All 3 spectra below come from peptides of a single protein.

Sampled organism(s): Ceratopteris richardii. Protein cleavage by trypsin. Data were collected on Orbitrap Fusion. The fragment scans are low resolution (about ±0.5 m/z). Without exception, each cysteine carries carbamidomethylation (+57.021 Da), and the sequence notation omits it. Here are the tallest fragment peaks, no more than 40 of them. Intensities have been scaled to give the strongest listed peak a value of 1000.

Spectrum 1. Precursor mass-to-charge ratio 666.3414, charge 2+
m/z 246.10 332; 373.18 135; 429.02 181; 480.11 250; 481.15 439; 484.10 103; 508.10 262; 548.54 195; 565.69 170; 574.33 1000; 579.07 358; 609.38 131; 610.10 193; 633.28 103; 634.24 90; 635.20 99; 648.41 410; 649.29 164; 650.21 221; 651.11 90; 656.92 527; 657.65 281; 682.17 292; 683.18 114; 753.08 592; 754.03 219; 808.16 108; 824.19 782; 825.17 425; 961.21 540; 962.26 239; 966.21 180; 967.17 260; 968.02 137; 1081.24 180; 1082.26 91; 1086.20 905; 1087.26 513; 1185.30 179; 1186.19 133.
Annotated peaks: {"246.10": "y_2 +VK", "682.17": "y_6", "753.08": "y_7 +A", "824.19": "y_8 +A", "961.21": "y_9 +H", "481.15": "y_9++", "574.33": "y_10++ +W", "508.10": "b_4", "579.07": "b_5 +A", "650.21": "b_6 +A", "808.16": "b_8 +GT", "1086.20": "b_10 +YD", "1185.30": "b_11 +V", "480.11": "a_4", "656.92": "precursor-H2O++", "651.11": "b_6 M+1", "683.18": "y_6 M+1", "754.03": "y_7 M+1", "825.17": "y_8 M+1", "962.26": "y_9 M+1", "1087.26": "b_10 M+1", "1186.19": "b_11 M+1"}
Top hit: LAWHAAGTYDVK (confidence 99%)

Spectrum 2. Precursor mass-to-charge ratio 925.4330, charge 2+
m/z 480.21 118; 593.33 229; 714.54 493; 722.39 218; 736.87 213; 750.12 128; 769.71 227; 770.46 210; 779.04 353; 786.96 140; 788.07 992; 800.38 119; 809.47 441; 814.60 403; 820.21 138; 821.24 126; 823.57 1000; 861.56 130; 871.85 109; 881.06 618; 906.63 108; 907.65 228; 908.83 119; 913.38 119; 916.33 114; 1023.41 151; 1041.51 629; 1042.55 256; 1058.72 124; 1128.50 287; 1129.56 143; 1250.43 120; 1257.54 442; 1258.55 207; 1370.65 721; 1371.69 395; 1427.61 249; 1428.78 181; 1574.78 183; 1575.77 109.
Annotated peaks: {"480.21": "y_5", "593.33": "y_6 +L", "722.39": "y_7 +E", "809.47": "y_8 +S", "1371.69": "y_13", "800.38": "b_7", "1041.51": "b_9 +QL", "1128.50": "b_10 +S", "1257.54": "b_11 +E", "1370.65": "b_12 +L", "1427.61": "b_13 +G", "714.54": "b_13++", "1574.78": "b_14 +F", "788.07": "b_14++", "823.57": "b_15++ +A", "881.06": "b_16++ +D", "1023.41": "b_9-H2O", "916.33": "precursor-H2O++", "1042.55": "b_9 M+1", "1129.56": "b_10 M+1", "1258.55": "b_11 M+1", "1428.78": "b_13 M+1", "1575.77": "b_14 M+1"}
Top hit: DYAEAHLQLSELGFADA (confidence 99%)

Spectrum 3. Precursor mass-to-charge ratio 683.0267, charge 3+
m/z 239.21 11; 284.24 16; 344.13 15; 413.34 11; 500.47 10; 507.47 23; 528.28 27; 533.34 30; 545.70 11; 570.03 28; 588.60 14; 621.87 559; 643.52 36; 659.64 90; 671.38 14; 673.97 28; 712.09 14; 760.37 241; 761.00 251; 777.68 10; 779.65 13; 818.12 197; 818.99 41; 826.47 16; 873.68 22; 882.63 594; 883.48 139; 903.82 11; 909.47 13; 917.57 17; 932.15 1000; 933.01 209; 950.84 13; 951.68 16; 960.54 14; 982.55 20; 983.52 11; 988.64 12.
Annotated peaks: {"570.03": "y_9++", "643.52": "y_10++ +F", "760.37": "y_12++ +PH", "507.47": "y_12+++", "818.12": "y_13++ +D", "882.63": "y_14++ +E", "932.15": "y_15++ +V", "621.87": "y_15+++", "659.64": "y_16+++ +L", "528.28": "b_5", "533.34": "b_9++", "873.68": "y_14-H2O++"}
Top hit: ALVEDPHFRPYVELYAK (confidence 99%)

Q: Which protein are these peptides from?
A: L-ascorbate peroxidase (KP509_32G016300, A0A8T2QRY4).

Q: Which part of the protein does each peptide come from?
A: LAWHAAGTYDVK (39-50), ALVEDPHFRPYVELYAK (209-225), DYAEAHLQLSELGFADA (233-249).

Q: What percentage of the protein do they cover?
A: Sequence coverage: 46/249 residues, 18%.